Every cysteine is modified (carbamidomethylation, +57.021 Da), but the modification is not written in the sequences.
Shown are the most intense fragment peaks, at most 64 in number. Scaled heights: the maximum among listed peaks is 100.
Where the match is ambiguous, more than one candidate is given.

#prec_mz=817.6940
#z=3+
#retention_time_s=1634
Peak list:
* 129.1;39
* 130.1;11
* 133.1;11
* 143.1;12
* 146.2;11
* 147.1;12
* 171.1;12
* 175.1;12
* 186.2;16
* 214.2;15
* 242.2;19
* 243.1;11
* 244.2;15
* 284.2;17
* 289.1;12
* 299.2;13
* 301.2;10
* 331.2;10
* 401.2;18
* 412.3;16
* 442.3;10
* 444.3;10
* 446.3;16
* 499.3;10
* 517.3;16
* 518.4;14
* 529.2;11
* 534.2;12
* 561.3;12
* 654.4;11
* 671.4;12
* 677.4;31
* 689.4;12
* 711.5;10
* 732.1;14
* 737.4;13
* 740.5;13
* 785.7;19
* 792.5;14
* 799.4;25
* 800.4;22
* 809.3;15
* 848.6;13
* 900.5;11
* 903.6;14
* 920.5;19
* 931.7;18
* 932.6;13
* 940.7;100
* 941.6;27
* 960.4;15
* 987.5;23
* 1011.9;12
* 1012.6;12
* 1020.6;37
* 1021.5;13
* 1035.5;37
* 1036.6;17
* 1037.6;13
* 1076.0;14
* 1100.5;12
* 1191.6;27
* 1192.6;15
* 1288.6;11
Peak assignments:
- 147.1: y_1 +K
- 446.3: y_4 +GNK
- 517.3: y_5 +A
- 677.4: y_6 +C
- 792.5: y_7 +D
- 920.5: y_8 +Q
- 1035.5: y_9 +D
- 1191.6: y_11 +GV
- 740.5: y_13 2+ +QC
- 848.6: y_15 2+ +TD
- 940.7: y_17 2+ +PS
- 1020.6: y_18 2+ +C
- 171.1: b_2 +LG
- 284.2: b_3 +I
- 412.3: b_4 +Q
- 1100.5: b_10
- 129.1: y_1-H2O
- 499.3: y_5-H2O
- 143.1: a_2
- 1036.6: y_9 13C
- 1192.6: y_11 13C
Suggested sequence: LGIQCPSTDQCGVDQDCAGNKK
Confidence: 99%
Could also be: none close
Modifications: only the fixed ones; Chemical formula: C96H159N31O38S3; Backbone bonds with an ion: 15 of 21; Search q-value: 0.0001; Observed mass: 2450.060 Da

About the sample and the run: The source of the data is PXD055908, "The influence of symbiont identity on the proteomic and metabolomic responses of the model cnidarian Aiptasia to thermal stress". This sample is of Exaiptasia diaphana origin. Recorded for this sample: material: host tissue fraction (symbionts removed). Enzymatic digestion was performed using trypsin. The instrument in this experiment was Orbitrap Fusion Lumos; ions were fragmented by HCD. MS2 resolution: low (0.5 m/z tolerance).